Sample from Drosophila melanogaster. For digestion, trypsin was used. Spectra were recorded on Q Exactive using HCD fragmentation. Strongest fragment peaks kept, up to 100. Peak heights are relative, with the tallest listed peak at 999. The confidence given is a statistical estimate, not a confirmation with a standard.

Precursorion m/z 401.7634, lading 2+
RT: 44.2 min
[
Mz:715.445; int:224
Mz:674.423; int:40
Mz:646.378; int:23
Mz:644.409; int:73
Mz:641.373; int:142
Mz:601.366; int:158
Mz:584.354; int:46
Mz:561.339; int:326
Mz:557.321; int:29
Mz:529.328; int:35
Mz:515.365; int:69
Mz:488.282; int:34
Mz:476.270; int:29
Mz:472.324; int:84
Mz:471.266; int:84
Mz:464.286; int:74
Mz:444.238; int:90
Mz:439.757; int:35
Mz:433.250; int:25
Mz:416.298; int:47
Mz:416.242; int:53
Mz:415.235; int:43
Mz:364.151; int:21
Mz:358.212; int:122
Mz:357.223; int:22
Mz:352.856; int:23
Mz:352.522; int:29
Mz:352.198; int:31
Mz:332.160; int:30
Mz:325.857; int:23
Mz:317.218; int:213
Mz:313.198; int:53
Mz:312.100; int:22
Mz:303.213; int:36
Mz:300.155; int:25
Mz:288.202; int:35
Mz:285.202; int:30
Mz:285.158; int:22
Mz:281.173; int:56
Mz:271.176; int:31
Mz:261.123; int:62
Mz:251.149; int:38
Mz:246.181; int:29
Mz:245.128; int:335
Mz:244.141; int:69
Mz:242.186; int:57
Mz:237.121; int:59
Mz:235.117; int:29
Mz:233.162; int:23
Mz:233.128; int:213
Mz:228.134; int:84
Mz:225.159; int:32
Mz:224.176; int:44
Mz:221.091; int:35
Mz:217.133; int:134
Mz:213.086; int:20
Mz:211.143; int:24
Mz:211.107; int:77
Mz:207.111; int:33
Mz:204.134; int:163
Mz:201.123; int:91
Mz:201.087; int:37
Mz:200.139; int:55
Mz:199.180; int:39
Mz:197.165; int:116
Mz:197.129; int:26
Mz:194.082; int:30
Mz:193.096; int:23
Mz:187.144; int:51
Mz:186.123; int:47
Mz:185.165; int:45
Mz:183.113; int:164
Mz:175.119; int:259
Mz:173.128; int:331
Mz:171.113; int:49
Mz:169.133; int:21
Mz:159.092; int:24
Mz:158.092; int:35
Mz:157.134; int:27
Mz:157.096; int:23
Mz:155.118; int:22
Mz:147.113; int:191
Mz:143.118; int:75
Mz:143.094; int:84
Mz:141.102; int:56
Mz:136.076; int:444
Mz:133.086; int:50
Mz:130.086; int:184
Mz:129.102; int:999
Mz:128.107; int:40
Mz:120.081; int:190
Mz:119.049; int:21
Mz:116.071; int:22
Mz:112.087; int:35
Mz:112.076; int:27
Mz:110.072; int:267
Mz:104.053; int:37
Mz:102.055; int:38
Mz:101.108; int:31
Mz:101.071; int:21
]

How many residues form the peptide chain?
It contains 7 residues.

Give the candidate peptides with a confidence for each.
KLPFIGK
Confidence: 99%

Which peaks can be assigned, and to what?
101.108: a1
120.081: imm F
129.102: y1-H2O
130.086: y1-NH3
147.113: y1
186.123: y2-H2O
204.134: y2
224.176: b2-H2O
225.159: b2-NH3
242.186: b2
281.173: y5 2+
317.218: y3
464.286: y4
561.339: y5
674.423: y6

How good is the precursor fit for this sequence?
m/z calculated: 401.7629. Resulting error: +1.2 ppm.

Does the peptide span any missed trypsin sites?
Missed cleavages: 1; C-terminal to K1.

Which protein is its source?
Zinc finger matrin-type protein CG9776 (CG9776, Q9V468), residues 928 to 934.

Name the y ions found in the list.
y1, y2, y3, y4, y5 and y6.